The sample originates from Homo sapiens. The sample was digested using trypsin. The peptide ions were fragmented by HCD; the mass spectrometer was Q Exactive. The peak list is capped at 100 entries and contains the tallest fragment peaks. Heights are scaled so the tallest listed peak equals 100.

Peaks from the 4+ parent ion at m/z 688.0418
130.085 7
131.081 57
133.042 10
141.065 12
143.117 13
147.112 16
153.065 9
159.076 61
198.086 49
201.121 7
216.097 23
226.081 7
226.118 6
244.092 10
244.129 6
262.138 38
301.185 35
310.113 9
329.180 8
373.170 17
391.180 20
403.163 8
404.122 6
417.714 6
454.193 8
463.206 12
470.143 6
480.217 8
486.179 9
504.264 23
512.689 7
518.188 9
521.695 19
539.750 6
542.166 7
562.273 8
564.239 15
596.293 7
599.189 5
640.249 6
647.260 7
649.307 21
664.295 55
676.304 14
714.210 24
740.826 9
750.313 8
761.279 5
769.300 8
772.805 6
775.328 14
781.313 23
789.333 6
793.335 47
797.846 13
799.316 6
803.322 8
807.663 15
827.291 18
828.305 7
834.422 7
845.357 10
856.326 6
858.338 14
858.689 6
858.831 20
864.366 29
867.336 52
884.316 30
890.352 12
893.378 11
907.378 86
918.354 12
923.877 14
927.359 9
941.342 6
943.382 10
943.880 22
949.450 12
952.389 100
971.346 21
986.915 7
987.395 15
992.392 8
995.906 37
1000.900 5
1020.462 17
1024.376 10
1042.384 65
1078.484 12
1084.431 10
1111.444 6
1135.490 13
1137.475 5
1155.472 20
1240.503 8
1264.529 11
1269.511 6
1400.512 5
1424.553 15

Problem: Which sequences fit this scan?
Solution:
#1 ASGLGDHC[Carbamidomethyl]EDINEC[Carbamidomethyl]LEDK[Carbamidomethyl]SVC[Carbamidomethyl]QR - 90%

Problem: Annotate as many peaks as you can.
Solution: 1042.38 [b10+] | 159.08 [b2+] | 131.08 [a2+] | 198.09 [b3-H2O+] | 301.19 [a4+] | 864.37 [y21+++] | 216.10 [b3+] | 649.31 [y5+] | 1155.47 [b11+] | 521.70 [b10++] | 807.66 [y19+++] | 676.30 [y10++] | 797.85 [y12++] | 141.07 [b2-H2O+] | 1078.48 [y8+] | 463.21 [y3+] | 949.45 [y7+] | 893.38 [y22+++] | 1024.38 [b10-H2O+] | 133.04 [immonium C(cam)] | 845.36 [y20+++] | 740.83 [y11++] | 518.19 [internal C[Carbamidomethyl]EDI] | 310.11 [internal GDH] | 927.36 [b9+] | 329.18 [b4+] | 562.27 [y4+] | 403.16 [internal EC[Carbamidomethyl]L] | 750.31 [y17+++] | 834.42 [y6+] | 542.17 [internal DHC[Carbamidomethyl]E] | 512.69 [b10-H2O++] | 596.29 [y9++] | 404.12 [internal NEC[Carbamidomethyl]] | 789.33 [y12-NH3++] | 417.71 [y6++] | 1269.51 [b12+] | 470.14 [internal GDHC[Carbamidomethyl]] | 539.75 [y8++]

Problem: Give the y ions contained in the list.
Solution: y3, y4, y5, y6, y7, y8, y9, y10, y11, y12, y17, y19, y20, y21 and y22.

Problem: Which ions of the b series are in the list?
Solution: b2, b3, b4, b9, b10, b11 and b12.